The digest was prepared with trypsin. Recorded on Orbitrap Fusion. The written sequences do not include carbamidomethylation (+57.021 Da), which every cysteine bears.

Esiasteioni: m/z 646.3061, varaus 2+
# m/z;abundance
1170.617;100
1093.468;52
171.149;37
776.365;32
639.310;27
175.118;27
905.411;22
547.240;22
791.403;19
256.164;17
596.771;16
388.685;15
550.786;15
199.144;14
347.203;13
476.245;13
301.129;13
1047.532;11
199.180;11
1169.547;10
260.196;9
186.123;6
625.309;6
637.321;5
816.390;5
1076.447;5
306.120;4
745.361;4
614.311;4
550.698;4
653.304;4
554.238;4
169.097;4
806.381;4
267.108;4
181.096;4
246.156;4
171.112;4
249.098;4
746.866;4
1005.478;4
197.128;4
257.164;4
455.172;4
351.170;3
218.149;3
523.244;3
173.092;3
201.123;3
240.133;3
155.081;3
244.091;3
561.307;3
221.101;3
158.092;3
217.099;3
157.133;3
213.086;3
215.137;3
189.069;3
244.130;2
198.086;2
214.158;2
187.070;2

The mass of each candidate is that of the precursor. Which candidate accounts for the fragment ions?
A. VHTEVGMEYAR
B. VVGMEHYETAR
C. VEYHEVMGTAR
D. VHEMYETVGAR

(B)
Matched b and y ion counts: 3 for A, 14 for B, 4 for C and 3 for D.

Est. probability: 99%
Explained peaks: 155.081 is int TA-H2O | 158.092 is y1-NH3 | 171.149 is a2 | 173.092 is int TA | 175.118 is y1 | 189.069 is int GM | 199.144 is b2 | 246.156 is y2 | 249.098 is int EH-H2O | 256.164 is b3 | 267.108 is int EH | 301.129 is int HY | 347.203 is y3 | 388.685 is y6²⁺ | 455.172 is int GMEH | 476.245 is y4 | 547.240 is y9²⁺ | 596.771 is y10²⁺ | 625.309 is a6 | 639.310 is y5 | 653.304 is b6 | 776.365 is y6 | 905.411 is y7 | 1076.447 is y9-NH3 | 1093.468 is y9